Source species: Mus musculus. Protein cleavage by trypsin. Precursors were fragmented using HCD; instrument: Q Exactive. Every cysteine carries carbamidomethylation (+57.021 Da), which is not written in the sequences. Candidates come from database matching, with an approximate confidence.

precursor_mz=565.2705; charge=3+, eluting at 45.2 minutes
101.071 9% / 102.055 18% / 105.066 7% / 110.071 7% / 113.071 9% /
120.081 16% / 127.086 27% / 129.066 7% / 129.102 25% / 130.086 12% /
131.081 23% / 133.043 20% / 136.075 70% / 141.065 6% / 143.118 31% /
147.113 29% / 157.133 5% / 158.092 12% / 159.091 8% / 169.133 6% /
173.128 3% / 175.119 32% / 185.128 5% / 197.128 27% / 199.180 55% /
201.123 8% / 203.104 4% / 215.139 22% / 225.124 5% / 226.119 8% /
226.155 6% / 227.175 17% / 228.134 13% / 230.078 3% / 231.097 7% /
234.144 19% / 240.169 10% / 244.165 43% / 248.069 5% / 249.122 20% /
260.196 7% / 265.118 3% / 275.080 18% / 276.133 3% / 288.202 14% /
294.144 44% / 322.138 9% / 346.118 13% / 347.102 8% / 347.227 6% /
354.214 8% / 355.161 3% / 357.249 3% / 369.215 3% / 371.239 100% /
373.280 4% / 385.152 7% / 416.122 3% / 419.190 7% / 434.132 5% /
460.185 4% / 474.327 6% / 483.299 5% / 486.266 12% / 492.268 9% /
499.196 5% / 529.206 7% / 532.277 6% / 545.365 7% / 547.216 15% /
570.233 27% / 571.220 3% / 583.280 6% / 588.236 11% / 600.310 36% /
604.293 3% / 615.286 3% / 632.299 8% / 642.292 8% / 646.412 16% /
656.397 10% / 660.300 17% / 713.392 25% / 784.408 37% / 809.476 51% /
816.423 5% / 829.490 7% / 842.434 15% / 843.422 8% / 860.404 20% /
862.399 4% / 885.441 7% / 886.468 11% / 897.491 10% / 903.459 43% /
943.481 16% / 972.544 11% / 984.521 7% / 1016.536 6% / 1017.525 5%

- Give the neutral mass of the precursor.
  By the relation M = (m/z − 1.00728) × 3, M is 1692.790 Da.

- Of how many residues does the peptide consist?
  Its length is 14 residues.

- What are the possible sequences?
  EICNAYTELNDPVR
How sure: fairly confident, 90%

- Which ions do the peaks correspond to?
  a1 at 102.055, imm. C(cam) at 133.043, imm. Y at 136.075, y1-NH3 at 158.092, y1 at 175.119, a2 at 215.139, b2-H2O at 225.124, internal CNA at 346.118, y3-NH3 at 354.214, y3 at 371.239, b3-H2O at 385.152, y4 at 486.266, b4-H2O at 499.196, b5-H2O at 570.233, b5-NH3 at 571.220, y5-NH3 at 583.280, y5 at 600.310, y6 at 713.392, y7 at 842.434, y8 at 943.481

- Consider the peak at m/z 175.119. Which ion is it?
  The ion observed at m/z 175.119 is y1. It represents the last residue (R), charge 1+.

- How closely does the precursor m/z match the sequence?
  Error +7.0 ppm vs. calculated m/z 565.2665.

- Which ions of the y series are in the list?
  y1, y3, y4, y5, y6, y7 and y8.